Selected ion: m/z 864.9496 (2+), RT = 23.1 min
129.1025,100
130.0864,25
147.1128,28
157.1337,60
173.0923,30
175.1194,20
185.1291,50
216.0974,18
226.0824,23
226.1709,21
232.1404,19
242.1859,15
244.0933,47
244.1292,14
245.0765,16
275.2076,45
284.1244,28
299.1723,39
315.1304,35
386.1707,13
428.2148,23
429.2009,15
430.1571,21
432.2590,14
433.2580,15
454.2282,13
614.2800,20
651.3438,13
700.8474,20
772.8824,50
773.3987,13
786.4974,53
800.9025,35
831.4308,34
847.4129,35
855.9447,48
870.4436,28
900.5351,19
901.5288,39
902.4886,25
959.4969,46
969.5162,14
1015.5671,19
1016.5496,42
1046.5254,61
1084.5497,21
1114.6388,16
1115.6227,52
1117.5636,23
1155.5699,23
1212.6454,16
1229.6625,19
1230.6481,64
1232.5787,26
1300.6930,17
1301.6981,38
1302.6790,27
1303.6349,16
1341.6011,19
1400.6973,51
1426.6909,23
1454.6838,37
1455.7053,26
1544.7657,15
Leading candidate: ALNEADVDN(deam)NRGALKK - very strong, 98%
Precursor error: +2.6 ppm
Cleavages seen: 11 of 15
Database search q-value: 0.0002
Protein: Small ribosomal subunit protein uS9 (rpsI, A0ABY6IA84)
Organism: Streptomyces peucetius
Stretches of unproven order: A1-L2, N10-A13
Peak identities: y1-H2O+ = 129.1025; y1-NH3+ = 130.0864; y1+ = 147.1128; a2+ = 157.1337; b2+ = 185.1291; internal NE-CO = 216.0974; internal NE-H2O = 226.0824; internal LK = 242.1859; internal NE = 244.0933; y2+ = 275.2076; b3+ = 299.1723; internal NEA = 315.1304; b4+ = 428.2148; internal NEAD = 430.1571; b6+ = 614.2800; y12++ = 651.3438; y14++ = 772.8824; y7+ = 786.4974; p-H2O++ = 855.9447; y8+ = 901.5288; y9+ = 1016.5496; y10+ = 1115.6227; y11-H2O+ = 1212.6454; y11+ = 1230.6481; y12+ = 1301.6981; b13+ = 1341.6011; a14+ = 1426.6909; b14+ = 1454.6838; y14+ = 1544.7657

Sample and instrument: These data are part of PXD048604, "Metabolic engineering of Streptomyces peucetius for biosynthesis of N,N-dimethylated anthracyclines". Derived from Streptomyces peucetius subsp. caesius. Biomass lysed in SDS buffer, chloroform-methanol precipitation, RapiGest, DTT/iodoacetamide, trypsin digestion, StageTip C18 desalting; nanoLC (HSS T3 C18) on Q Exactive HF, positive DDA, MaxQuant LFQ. The proteins were cleaved with trypsin. Spectra were recorded on Q Exactive HF using HCD fragmentation.